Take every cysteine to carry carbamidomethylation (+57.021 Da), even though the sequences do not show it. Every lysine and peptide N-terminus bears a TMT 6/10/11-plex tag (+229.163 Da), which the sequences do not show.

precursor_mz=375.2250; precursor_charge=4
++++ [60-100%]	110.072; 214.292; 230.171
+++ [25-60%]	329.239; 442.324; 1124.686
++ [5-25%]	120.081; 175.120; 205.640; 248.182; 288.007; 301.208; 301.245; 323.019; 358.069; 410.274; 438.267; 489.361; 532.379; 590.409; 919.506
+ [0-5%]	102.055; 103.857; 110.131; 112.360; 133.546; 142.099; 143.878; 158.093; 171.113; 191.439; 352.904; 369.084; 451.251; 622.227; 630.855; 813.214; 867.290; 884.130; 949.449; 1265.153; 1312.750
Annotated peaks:
  175.120 y1 +R
  532.379 y2 +K
  919.506 y5 +EEE
  329.239 b1 +V
  442.324 b2 +L
  158.093 y1-NH3
  451.251 y5-H2O²⁺
  301.245 a1
  102.055 immonium E
  110.072 immonium H
  230.171 cleaved tag
Peptide: VLHEEEKR
Confidence: 0.99
Calculated mass: 1496.8717 Da
Precursor error: -0.5 ppm
Backbone bonds with an ion: 5 of 7
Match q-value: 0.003
Organism: Homo sapiens
Residues whose order the peaks leave open: none

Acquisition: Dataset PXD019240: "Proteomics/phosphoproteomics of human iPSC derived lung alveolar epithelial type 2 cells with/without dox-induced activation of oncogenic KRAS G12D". The sample is from Homo sapiens. Conditions of this sample: strain: iPSC line with NKX2-1 GFP and SFTPC tdTomato reporters; material: iPSC-derived alveolar epithelial type 2 cells; genotype: doxycycline-inducible KRAS G12D in AAVS1; extract: whole proteome; tmt mix: doxycycline vs vehicle. The enzyme used for digestion was trypsin. The peptides were measured on Q Exactive HF-X. The peak lists were processed by MaxQuant, which moves fragments of known charge to their 1+ m/z.